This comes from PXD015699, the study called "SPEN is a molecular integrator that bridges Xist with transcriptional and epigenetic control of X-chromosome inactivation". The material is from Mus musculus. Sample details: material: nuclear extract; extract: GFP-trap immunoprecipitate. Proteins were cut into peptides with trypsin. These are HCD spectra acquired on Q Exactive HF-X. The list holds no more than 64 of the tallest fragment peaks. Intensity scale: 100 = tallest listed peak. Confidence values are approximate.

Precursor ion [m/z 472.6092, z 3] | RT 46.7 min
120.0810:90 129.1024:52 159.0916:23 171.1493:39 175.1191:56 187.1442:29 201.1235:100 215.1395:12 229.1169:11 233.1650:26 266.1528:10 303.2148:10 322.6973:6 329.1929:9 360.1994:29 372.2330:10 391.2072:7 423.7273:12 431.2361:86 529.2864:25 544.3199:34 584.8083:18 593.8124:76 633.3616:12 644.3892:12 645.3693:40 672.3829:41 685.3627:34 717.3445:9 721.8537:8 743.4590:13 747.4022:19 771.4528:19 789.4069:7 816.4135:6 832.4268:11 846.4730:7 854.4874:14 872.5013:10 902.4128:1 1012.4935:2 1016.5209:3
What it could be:
* FSRLPAVTLAANR 99%
Modified residues: none | Matched intensity: 57% | Bonds covered: 7 of 12 | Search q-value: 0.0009 | Protein's organism: Mus musculus | Order not fixed by the main ion series: F1-R3, L4-A6, A11-N12
Peak annotations: [(175.1191, "y1"), (360.1994, "y3"), (431.2361, "y4"), (544.3199, "y5"), (645.3693, "y6"), (391.2072, "b3"), (672.3829, "b6"), (771.4528, "b7"), (872.5013, "b8"), (854.4874, "b8-H2O"), (644.3892, "a6"), (743.4590, "a7"), (187.1442, "internal TL-CO"), (201.1235, "internal VT"), (215.1395, "internal TL"), (120.0810, "imm F")]